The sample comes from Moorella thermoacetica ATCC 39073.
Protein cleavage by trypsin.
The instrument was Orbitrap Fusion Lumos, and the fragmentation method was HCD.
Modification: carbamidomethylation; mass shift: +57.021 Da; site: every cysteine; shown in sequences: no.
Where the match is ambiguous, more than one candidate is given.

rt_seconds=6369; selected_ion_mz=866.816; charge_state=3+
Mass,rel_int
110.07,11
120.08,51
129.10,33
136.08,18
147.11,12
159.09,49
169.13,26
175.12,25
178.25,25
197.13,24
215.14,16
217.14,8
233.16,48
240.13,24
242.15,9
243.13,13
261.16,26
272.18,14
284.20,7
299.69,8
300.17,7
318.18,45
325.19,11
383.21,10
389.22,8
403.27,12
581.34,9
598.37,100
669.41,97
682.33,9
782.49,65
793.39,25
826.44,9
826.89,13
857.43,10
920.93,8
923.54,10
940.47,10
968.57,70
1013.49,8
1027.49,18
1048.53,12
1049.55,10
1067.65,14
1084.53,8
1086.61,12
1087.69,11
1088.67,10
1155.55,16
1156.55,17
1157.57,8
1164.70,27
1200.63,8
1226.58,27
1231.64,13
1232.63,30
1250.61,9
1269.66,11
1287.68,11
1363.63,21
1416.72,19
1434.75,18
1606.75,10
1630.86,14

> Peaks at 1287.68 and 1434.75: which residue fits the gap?
The observed gap, 147.07, agrees with the residue mass of phenylalanine (F), 147.07.

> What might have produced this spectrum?
#1 FIGILIEHYGGSFPVWLAPVQVR, 99%

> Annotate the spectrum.
110.07 = Imm-H, 120.08 = Imm-F, 136.08 = Imm-Y, 159.09 = Imm-W, 169.13 = int PV-CO, 175.12 = y(1), 197.13 = int PV, 215.14 = int IE-CO, 233.16 = a(2), 243.13 = int IE, 261.16 = b(2), 284.20 = int IGI, 299.69 = y(5)++, 300.17 = b(3)-H2O, 318.18 = b(3), 325.19 = int PVQ, 383.21 = int PVW, 581.34 = y(5)-NH3, 598.37 = y(5), 669.41 = y(6), 782.49 = y(7), 923.54 = b(8), 968.57 = y(8), 1086.61 = b(9), 1164.70 = y(10), 1200.63 = b(11), 1269.66 = b(12)-H2O, 1287.68 = b(12), 1434.75 = b(13), 1630.86 = b(15)

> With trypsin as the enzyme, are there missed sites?
It has none.

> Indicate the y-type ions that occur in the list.
y1, y5, y6, y7, y8 and y10.